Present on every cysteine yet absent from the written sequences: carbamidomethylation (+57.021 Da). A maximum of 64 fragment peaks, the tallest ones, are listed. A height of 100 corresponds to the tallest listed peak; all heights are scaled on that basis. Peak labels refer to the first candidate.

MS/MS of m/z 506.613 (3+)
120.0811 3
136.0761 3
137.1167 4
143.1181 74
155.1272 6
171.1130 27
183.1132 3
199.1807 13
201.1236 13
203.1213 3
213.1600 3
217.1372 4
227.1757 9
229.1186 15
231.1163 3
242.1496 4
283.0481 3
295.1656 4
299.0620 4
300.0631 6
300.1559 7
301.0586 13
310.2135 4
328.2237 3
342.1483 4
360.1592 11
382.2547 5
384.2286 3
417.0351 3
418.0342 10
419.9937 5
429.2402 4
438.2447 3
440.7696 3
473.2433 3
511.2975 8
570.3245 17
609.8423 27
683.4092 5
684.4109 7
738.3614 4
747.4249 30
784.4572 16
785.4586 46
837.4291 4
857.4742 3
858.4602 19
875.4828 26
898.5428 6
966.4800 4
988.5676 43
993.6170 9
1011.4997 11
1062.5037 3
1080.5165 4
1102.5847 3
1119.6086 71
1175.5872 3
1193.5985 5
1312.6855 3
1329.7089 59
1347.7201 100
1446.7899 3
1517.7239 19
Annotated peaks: 137.1167: y1-H2O, 143.1181: a2, 155.1272: y1, 171.1130: b2, 201.1236: int(VE-CO), 203.1213: int(VM-CO), 229.1186: int(VE), 231.1163: int(VM), 242.1496: int(IQ), 300.1559: b3, 342.1483: int(EVM-H2O), 360.1592: int(EVM), 382.2547: y3, 429.2402: y7-H2O++, 438.2447: y7++, 473.2433: int(EVMI), 511.2975: y4, 609.8423: y10++, 747.4249: y6, 857.4742: y7-H2O, 858.4602: y7-NH3, 875.4828: y7, 988.5676: y8, 1102.5847: y9-NH3, 1119.6086: y9, 1329.7089: y11-H2O, 1347.7201: y11, 1446.7899: y12
Candidates, best first: {"AVEVMIQHVENLK(+8.01)": "near certain, 99%"}
PTMs: a heavy SILAC label on K13
Elemental formula: C60[13C]6H112N16[15N]2O20S
Monoisotopic mass: 1516.8163 Da
Explained intensity: 69%
Bonds covered: 10 of 12
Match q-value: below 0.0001
From protein: Inositol 1,4,5-triphosphate receptor associated 2 (IRAG2, Q12912)
Location: 310-322
Species: Homo sapiens
Order not shown by the fragments: H8-V9, N11-L12

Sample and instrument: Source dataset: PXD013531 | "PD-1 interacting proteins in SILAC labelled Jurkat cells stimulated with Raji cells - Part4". Sample organism: Homo sapiens. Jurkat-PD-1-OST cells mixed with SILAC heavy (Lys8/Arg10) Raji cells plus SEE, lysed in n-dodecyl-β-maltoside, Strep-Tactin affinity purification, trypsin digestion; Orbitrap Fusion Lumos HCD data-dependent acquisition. Recorded for this sample: strain: Jurkat T cells with heavy-labelled Raji B cells; material: PD-1-OST affinity-purified complexes from cell lysate; extract: Strep-Tactin affinity purification. The proteins had been digested by trypsin. Which instrument? Orbitrap Fusion Lumos. The software merged each recognised isotope cluster into one peak at charge 1.